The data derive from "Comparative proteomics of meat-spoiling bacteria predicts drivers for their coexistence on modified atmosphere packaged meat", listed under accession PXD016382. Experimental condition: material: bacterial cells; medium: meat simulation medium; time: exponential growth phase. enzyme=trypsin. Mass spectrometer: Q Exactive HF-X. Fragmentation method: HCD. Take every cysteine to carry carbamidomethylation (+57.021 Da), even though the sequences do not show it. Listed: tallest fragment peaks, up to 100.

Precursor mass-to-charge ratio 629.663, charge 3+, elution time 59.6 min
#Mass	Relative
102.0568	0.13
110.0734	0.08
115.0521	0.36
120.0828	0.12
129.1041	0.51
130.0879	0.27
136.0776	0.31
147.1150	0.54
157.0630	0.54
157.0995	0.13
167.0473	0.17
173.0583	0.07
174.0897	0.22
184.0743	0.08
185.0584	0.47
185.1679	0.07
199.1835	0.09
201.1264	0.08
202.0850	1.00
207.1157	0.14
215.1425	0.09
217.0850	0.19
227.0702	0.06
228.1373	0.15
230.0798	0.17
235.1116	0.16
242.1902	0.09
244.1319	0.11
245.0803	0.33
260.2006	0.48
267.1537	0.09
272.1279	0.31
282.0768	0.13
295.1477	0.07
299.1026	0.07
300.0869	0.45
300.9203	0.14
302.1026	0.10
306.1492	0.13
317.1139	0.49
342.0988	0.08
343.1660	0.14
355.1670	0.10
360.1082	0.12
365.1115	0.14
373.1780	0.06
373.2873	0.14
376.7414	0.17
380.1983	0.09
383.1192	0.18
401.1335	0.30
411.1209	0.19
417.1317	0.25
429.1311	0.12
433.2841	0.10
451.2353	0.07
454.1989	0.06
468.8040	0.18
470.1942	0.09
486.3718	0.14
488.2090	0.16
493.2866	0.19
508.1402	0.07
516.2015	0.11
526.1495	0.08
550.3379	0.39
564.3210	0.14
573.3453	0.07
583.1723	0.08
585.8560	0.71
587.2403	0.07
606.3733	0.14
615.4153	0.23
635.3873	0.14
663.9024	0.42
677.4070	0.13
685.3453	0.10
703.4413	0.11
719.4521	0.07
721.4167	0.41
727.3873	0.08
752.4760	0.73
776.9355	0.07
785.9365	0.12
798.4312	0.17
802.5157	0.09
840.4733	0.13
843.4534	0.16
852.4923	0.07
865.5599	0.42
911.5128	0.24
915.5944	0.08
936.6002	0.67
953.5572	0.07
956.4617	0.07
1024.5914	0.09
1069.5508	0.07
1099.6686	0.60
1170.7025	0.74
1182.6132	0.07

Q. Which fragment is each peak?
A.
- imm(E), 102.0568
- imm(H), 110.0734
- y1-H2O, 129.1041
- y1-NH3, 130.0879
- imm(Y), 136.0776
- y1, 147.1150
- int(GV), 157.0995
- int(DG), 173.0583
- a2, 174.0897
- b2-H2O, 184.0743
- b2-NH3, 185.0584
- b2, 202.0850
- int(AY-CO), 207.1157
- int(DE-CO), 217.0850
- int(DE-H2O), 227.0702
- int(GVA), 228.1373
- int(ND), 230.0798
- int(AY), 235.1116
- y2-H2O, 242.1902
- int(DE), 245.0803
- y2, 260.2006
- int(DGV), 272.1279
- b3-H2O, 299.1026
- b3-NH3, 300.0869
- int(EDG), 302.1026
- int(AYA), 306.1492
- b3, 317.1139
- int(DED-H2O), 342.0988
- int(DGVA), 343.1660
- int(DED), 360.1082
- y3, 373.2873
- y6++, 376.7414
- int(IHE), 380.1983
- int(DEDG), 417.1317
- b4-NH3, 429.1311
- y7++, 433.2841
- int(AIHE), 451.2353
- y8++, 468.8040
- y4, 486.3718
- int(IHEL), 493.2866
- y9++, 550.3379
- y10++, 585.8560
- y5, 615.4153
- y11++, 635.3873
- y12++, 663.9024
- y13++, 721.4167
- y6, 752.4760
- y14-H2O++, 776.9355
- y14++, 785.9365
- y15++, 843.4534
- y7, 865.5599
- y8, 936.6002
- y9, 1099.6686
- y10, 1170.7025

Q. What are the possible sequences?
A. SNDEDGVAYAIHELILK
Probability: 99%
Alternatives: none close

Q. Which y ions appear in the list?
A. y1, y2, y3, y4, y5, y6, y7, y8, y9, y10, y11, y12, y13, y14 and y15.

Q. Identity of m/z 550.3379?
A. The ion observed at m/z 550.3379 is y9++. It represents the last 9 residues (YAIHELILK), charge 2+.

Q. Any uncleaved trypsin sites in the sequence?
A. There are none.

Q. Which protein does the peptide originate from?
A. Sugar-phosphatase (CKN69_11050, A0A7Z8CYH3, Carnobacterium divergens), residues 253 to 269 (other genes whose proteins hold it: 1).